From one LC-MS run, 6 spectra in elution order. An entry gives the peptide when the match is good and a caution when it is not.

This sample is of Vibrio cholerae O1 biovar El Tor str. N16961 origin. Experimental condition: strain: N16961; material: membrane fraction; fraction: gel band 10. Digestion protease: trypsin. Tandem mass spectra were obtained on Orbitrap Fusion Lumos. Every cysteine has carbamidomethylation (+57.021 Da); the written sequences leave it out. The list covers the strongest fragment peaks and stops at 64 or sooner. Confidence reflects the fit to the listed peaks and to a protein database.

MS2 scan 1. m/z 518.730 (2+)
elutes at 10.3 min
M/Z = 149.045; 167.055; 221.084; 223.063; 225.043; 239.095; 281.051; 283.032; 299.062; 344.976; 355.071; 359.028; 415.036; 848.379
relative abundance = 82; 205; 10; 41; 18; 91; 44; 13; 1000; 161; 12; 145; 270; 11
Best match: STEEQASER
P(correct): 60%
Competing matches: something unlisted - 40%
Neutral mass: 1035.445 Da
Fragment ions:
- y7, 848.38

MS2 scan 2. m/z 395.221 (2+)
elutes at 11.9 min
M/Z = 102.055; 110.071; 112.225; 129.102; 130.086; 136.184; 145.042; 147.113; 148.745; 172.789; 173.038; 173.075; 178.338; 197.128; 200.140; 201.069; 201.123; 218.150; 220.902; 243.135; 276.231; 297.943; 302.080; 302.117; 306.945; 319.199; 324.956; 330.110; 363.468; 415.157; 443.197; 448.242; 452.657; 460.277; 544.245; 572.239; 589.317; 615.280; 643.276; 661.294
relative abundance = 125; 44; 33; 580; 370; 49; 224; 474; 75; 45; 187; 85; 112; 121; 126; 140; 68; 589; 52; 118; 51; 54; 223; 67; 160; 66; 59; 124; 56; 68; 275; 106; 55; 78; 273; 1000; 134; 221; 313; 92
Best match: ISELEAK
P(correct): 30%
Competing matches: LSELEAK - 30%; TLDEIAK - 15%; something unlisted - 25%
Neutral mass: 788.427 Da
Fragment ions (best match):
- imm. E, 102.06
- y1-H2O, 129.10
- y1-NH3, 130.09
- y1, 147.11
- y2-H2O, 200.14
- b2, 201.12
- y2, 218.15
- y4, 460.28
- y5, 589.32

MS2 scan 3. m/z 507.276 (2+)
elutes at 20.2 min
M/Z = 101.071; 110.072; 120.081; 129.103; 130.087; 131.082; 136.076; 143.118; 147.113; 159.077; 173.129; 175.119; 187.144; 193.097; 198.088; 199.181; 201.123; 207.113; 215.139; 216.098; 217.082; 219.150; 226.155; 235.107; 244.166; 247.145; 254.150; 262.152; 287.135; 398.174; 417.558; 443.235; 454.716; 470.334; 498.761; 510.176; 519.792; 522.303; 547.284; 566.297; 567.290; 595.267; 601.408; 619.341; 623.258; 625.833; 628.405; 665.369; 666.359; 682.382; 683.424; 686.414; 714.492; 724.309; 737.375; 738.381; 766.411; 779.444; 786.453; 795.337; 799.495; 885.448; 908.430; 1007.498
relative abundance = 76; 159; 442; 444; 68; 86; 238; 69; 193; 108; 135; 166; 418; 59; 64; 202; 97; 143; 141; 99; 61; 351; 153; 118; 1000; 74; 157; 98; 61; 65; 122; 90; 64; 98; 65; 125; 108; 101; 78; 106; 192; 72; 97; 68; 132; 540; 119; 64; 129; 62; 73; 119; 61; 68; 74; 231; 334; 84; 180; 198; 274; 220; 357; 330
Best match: KFTDFLSR
P(correct): 85%
Competing matches: something unlisted - 15%
Neutral mass: 1012.537 Da
Fragment ions:
- imm. F, 120.08
- y1, 175.12
- y2, 262.15
- p-NH3++, 498.76
- y4, 522.30
- y6, 738.38
- y7, 885.45

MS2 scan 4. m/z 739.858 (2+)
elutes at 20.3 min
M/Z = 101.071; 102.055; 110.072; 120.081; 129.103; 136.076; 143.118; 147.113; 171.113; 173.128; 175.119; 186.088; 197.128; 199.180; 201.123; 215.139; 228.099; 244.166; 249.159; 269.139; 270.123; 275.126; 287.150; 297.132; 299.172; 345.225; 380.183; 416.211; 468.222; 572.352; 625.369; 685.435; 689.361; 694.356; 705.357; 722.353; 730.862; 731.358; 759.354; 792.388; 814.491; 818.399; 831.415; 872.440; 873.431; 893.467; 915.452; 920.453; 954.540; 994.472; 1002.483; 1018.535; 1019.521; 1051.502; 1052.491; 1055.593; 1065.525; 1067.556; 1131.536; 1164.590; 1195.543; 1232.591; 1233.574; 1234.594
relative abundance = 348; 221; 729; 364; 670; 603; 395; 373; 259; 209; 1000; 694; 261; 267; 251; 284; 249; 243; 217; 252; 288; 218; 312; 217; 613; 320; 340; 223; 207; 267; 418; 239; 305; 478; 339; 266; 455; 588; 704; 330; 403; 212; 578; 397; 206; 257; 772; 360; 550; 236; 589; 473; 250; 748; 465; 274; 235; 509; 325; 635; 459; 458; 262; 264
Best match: QWLGYHYQIRD
P(correct): 80%
Competing matches: something unlisted - 20%
Neutral mass: 1477.701 Da
Fragment ions:
- a1, 101.07
- imm. H, 110.07
- imm. Y, 136.08
- a2, 287.15
- y6++, 416.21
- b4-NH3, 468.22
- y5, 694.36
- p-H2O++, 730.86
- p-NH3++, 731.36
- y6, 831.42
- y7, 994.47
- y8, 1051.50
- y9, 1164.59
Probably co-isolated: SSADTGM[Oxidation]ELNIGIR (2+), giving y1 175.12, y3 345.23, y5 572.35, y6 685.44, y9 1018.54

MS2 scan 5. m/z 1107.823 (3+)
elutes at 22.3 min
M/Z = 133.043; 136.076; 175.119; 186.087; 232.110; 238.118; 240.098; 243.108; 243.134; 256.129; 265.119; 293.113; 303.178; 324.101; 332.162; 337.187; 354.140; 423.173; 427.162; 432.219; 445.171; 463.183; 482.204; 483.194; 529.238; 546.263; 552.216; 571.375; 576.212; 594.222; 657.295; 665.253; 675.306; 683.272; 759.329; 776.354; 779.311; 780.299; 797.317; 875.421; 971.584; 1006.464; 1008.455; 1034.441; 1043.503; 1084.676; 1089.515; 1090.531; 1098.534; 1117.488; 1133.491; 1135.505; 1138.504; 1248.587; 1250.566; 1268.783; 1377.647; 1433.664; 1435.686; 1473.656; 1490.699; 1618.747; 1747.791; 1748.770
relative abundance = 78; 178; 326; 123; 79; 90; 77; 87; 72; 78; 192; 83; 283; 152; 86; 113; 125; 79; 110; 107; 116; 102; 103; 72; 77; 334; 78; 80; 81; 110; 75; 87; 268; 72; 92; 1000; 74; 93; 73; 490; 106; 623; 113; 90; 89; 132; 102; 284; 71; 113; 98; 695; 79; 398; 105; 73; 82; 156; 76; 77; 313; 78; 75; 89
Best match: unidentified
Neutral mass: 3320.447 Da
Seems to contain ions of: EYTSMANPASVYCVEQGGQLEMVTENEQR (3+), giving y1 175.12, b2 293.11, y2 303.18, y3 432.22, y4 546.26, y5 675.31, b6 683.27, y6 776.35, b7 797.32, y7 875.42, y8 1006.46, y9 1135.51, y10 1248.59, y12 1433.66, y13 1490.70, y14 1618.75, y15 1747.79

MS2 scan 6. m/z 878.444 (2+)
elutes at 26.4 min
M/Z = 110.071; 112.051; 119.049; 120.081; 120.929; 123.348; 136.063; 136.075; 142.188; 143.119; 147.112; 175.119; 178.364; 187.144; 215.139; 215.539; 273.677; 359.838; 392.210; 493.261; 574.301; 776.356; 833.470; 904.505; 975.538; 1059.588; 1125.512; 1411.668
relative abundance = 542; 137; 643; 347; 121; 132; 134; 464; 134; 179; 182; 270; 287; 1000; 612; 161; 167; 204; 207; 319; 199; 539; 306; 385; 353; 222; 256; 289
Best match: unknown
Neutral mass: 1754.873 Da